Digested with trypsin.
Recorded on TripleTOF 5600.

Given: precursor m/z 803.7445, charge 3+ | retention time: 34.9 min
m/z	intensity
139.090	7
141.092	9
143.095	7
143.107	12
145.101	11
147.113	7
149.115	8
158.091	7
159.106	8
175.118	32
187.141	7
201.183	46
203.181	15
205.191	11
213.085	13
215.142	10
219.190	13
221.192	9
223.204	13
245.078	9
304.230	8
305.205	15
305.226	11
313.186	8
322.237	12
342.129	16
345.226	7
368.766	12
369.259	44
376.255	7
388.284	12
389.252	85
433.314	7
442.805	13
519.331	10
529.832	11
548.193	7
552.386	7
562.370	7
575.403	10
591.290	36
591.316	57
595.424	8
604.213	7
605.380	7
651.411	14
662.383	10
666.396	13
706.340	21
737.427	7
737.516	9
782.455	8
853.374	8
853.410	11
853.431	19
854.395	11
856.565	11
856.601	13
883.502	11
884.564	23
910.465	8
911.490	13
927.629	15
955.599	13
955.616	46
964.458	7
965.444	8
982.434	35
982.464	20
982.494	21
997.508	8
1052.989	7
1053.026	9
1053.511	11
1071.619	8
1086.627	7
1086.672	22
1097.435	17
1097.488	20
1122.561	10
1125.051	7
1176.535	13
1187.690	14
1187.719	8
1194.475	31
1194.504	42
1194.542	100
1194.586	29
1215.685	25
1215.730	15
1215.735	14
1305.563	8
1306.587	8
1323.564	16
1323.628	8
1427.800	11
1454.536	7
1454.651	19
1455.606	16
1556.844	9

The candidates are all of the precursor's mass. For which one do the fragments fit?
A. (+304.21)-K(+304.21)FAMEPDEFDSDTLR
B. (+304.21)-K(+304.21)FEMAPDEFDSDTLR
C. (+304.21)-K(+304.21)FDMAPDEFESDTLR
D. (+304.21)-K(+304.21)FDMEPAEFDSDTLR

Choose A, (+304.21)-K(+304.21)FAMEPDEFDSDTLR. Count the b and y ions that match: 17 for A, 14 for B, 6 for C and 11 for D.

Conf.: 99%
Ions assigned: 175.118 [y1 +R]; 389.252 [y3 +TL]; 591.316 [y5 +SD]; 706.340 [y6 +D]; 853.410 [y7 +F]; 982.434 [y8 +E]; 1097.488 [y9 +D]; 1194.542 [y10 +P]; 1323.564 [y11 +E]; 737.516 [b1 +(+304.21)-K(+304.21)]; 369.259 [b1(2+)]; 884.564 [b2 +F]; 955.616 [b3 +A]; 1086.672 [b4 +M]; 1215.685 [b5 +E]; 1427.800 [b7 +PD]; 1556.844 [b8 +E]; 158.091 [y1-17]; 1176.535 [y10-18]; 1305.563 [y11-18]; 1052.989 [b13-17(2+)]; 856.601 [a2]; 927.629 [a3]; 1187.719 [a5]; 342.129 [int. EPD]